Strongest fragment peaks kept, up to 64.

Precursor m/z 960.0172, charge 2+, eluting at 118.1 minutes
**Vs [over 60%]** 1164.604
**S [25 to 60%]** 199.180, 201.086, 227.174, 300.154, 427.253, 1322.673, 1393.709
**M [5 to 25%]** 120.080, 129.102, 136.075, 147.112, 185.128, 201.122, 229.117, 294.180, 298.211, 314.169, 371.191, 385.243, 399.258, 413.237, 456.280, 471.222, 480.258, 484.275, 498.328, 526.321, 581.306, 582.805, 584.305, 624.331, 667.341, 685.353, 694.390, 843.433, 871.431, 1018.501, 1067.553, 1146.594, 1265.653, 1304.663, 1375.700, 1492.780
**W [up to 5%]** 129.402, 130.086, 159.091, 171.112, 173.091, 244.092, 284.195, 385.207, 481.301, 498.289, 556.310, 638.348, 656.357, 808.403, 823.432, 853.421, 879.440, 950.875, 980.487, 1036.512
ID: LLAEVAGTPPFEITWFK
Match probability: 0.99
Close rivals: none found
Mods: none | Chemical formula: C94H139N19O24 | Monoisotopic mass: 1918.0240 Da | Precursor mass error: -2.2 ppm | Intensity explained: 83% | Backbone bonds with an ion: 14 of 16 | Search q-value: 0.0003 | Protein: Titin (Ttn, A2ASS6) | Protein's organism: Mus musculus | Measured neutral mass: 1918.020 Da | Specificity: one end was not made by the enzyme | Order not fixed by the main ion series: P10-F11
Fragment annotation:
1164.604  y9+
227.174  b2+
199.180  a2+
300.154  internal AEV
1322.673  y11+
1393.709  y12+
427.253  b4+
201.086  internal AE
298.211  b3+
581.306  y4+
584.305  internal PPFEI
413.237  internal LAEV
314.169  internal LAE
120.080  immonium F
471.222  internal PPFE
685.353  internal PPFEIT
1067.553  y8+
294.180  y2+
399.258  a4+
185.128  internal LA
1265.653  y10+
694.390  y5+
129.102  y1-H2O+
1492.780  y13+
147.112  y1+
371.191  internal AEVA
480.258  y3+
582.805  y9++
526.321  b5+
498.328  a5+
1304.663  y11-H2O+
201.122  internal EV-CO
1375.700  y12-H2O+
1146.594  y9-H2O+
229.117  internal EV
173.091  internal AE-CO
159.091  immonium W
823.432  y6+
130.086  y1-NH3+
171.112  internal VA

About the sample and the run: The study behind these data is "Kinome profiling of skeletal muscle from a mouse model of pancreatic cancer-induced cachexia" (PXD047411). Taxon: Mus musculus. Conditions of this sample: strain: C57BL/6J; material: quadriceps muscle; extract: multiplexed kinase inhibitor bead enrichment. Peptides were produced with trypsin as the protease. How were the spectra acquired? On Q Exactive HF, using HCD.